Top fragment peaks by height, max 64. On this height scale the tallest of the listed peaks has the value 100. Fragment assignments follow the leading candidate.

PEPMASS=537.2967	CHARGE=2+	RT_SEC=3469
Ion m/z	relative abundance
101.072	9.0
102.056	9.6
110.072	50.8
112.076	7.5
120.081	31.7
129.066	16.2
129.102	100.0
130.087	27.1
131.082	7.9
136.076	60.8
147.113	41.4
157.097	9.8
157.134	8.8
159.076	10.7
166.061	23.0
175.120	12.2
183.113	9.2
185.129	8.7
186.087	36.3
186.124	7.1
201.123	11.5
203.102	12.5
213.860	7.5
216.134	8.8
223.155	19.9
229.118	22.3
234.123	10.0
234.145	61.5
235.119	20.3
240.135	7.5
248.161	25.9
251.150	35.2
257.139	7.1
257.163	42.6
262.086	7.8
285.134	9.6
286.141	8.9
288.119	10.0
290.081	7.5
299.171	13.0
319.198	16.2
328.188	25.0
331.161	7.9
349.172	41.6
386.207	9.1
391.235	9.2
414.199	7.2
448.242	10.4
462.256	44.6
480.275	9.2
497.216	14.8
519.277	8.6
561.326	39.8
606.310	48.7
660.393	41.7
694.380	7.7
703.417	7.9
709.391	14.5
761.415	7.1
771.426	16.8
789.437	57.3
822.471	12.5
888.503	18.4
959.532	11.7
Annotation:
mz,ion
147.113,y1 +K
234.145,y2 +S
349.172,y3 +D
462.256,y4 +I
561.326,y5 +V
660.393,y6 +V
789.437,y7 +E
888.503,y8 +V
129.066,b2 +AG
186.087,b3 +G
414.199,b5 +VE
129.102,y1-H2O
130.087,y1-NH3
216.134,y2-H2O
331.161,y3-H2O
771.426,y7-H2O
101.072,a2
386.207,a5
286.141,internal GVE
328.188,internal VEV
102.056,immonium E
Best hit: AGGVEVVIDSK
Probability: 99%
Next best: none
Calculated mass: 1072.5764 Da
Precursor mass error: +2.2 ppm
Matched intensity: 47%
Bonds covered: 9 of 10
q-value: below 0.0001
Neutral mass: 1072.579 Da
Stretches of unproven order: A1-G2
Likely co-fragmented peptide: GSTPHFDYVSAEATK, 3+, precursor 537.26. Ions: y2 248.161, y3 319.198, y4 448.242, y5 519.277, y6 606.310

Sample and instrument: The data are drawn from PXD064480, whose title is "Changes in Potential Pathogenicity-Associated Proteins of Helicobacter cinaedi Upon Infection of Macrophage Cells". organism=Helicobacter cinaedi CCUG 18818 = ATCC BAA-847. Recorded for this sample: strain: ATCC BAA-847. The protease here was trypsin. The instrument in this experiment was Q Exactive HF.